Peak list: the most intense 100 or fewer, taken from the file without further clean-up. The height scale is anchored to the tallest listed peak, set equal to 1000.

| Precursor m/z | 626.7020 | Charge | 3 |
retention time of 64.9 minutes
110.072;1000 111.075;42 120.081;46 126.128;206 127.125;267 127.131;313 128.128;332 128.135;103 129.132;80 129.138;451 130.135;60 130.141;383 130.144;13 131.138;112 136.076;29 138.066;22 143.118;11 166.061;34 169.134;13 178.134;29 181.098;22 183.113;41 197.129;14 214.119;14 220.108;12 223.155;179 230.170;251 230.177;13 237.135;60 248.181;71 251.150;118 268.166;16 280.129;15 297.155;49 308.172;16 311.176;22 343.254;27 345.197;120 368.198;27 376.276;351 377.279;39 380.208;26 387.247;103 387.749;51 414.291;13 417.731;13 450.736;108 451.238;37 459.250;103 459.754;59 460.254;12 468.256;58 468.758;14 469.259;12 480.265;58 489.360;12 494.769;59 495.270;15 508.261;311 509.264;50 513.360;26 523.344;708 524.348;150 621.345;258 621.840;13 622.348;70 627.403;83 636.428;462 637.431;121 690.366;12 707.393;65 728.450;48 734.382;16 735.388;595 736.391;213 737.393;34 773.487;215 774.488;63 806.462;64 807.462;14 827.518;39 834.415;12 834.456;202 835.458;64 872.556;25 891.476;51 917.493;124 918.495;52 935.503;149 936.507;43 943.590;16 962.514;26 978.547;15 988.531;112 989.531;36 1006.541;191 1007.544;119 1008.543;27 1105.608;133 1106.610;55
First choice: (tmt)-DYLNVTAVHLFK(tmt) (0.99)
PTMs: a TMT 6/10/11-plex tag on the N-terminus and a TMT 6/10/11-plex tag on K12 | Formula: C83[13C]8H142N18[15N]2O22 | Monoisotopic mass: 1877.0817 Da | Mass error: +1.3 ppm | Matched intensity: 88% | Species: Mus musculus
Ions assigned:
mz,ion
110.072,immonium H
111.075,immonium H M+1
120.081,immonium F
126.128,reporter ion
127.125,reporter ion
127.131,reporter ion
128.128,reporter ion
128.135,reporter ion
129.132,reporter ion
129.138,reporter ion
130.135,reporter ion
130.141,reporter ion
130.144,reporter ion
131.138,reporter ion
136.076,immonium Y
214.119,int. NV
223.155,int. HL-CO
230.170,cleaved tag
237.135,int. VH
251.150,int. HL
308.172,int. AVH
345.197,b1+
376.276,y1+
377.279,y1+ M+1
387.247,y4++
387.749,y4++ M+1
480.265,a2+
508.261,b2+
509.264,b2+ M+1
523.344,y2+
524.348,y2+ M+1
621.345,b3+
622.348,b3+ M+1
636.428,y3+
637.431,y3+ M+1
707.393,a4+
735.388,b4+
736.391,b4+ M+1
737.393,b4+ M+2
773.487,y4+
774.488,y4+ M+1
806.462,a5+
807.462,a5+ M+1
834.456,b5+
835.458,b5+ M+1
872.556,y5+
917.493,b6-H2O+
918.495,b6-H2O+ M+1
935.503,b6+
936.507,b6+ M+1
943.590,y6+
978.547,a7+
988.531,b7-H2O+
989.531,b7-H2O+ M+1
1006.541,b7+
1007.544,b7+ M+1
1008.543,b7+ M+2
1105.608,b8+
1106.610,b8+ M+1

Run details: The sample comes from Mus musculus. Experimental condition: strain: C57BL/6J; material: heart left ventricle. Protease used: trypsin. Fragmentation: HCD; instrument: Q Exactive.